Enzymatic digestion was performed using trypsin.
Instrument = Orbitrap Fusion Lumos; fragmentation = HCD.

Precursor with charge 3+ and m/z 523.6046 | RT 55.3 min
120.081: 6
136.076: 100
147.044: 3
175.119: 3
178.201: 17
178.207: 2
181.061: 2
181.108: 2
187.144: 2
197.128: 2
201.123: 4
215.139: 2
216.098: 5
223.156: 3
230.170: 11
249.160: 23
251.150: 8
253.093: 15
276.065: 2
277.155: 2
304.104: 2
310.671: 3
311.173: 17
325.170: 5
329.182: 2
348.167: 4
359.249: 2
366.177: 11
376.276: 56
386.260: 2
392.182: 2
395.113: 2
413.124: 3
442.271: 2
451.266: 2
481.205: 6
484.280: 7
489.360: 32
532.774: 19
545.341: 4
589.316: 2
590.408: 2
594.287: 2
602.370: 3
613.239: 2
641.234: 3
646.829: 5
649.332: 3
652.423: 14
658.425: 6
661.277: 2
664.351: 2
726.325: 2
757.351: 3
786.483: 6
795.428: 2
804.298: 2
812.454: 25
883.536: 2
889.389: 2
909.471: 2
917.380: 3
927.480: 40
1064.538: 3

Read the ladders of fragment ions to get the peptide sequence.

A neutral mass of 1567.792 Da follows from the precursor at m/z 523.6046 with charge 3+.

Reading the y ions from the C-terminus, with water plus a proton (19.018) as the start:
y1 376.276: +357.258 = K(+229.16)
y2 489.360: +113.084 = L/I
y3 652.423: +163.063 = Y
y4 812.454: +160.031 = C(+57.02)
y5 927.480: +115.026 = D
y6 1064.538: +137.058 = H
The gap from the last y ion to the whole peptide (MH+) is 504.26, which corresponds to a gap, left open

The b ions, taken from the N-terminus, build up from a proton (1.007):
b2 277.155: +276.148 = a gap that could be L/I + Y
b3 392.182: +115.027 = D
b 757.351: +365.169 = a gap, left open
b 917.380: +160.029 = C(+57.02)
(MH+ - H2O) less the final b ion: 633.41 = a gap, left open

From b 392.182, y 1064.538 and the neutral mass: 113.09 = L/I

Sequence with mass gaps: (276.148 Da)DLHDC[Carbamidomethyl]YLK[TMT6plex]. I and L are not distinguished.

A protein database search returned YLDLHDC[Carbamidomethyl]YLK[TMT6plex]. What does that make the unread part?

YL accounts for the 276.148 gap (calc. 276.147).
Its calculated mass is 1567.791 Da, and the precursor gives 1567.792.

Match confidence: confident, 99%
Explained peaks:
| m/z | ion |
|---|---|
| 136.076 | Imm-Y |
| 223.156 | int(LH-CO) |
| 230.170 | intact tag |
| 249.160 | a2 |
| 251.150 | int(LH) |
| 253.093 | int(HD) |
| 276.065 | int(DC[Carbamidomethyl]) |
| 277.155 | b2 |
| 359.249 | y1-NH3 |
| 366.177 | int(DLH) |
| 376.276 | y1 |
| 392.182 | b3 |
| 413.124 | int(HDC[Carbamidomethyl]) |
| 481.205 | int(DLHD) |
| 489.360 | y2 |
| 532.774 | y6++ |
| 589.316 | y7++ |
| 646.829 | y8++ |
| 652.423 | y3 |
| 757.351 | b6 |
| 795.428 | y4-NH3 |
| 812.454 | y4 |
| 889.389 | a7 |
| 909.471 | y5-H2O |
| 917.380 | b7 |
| 927.480 | y5 |
| 1064.538 | y6 |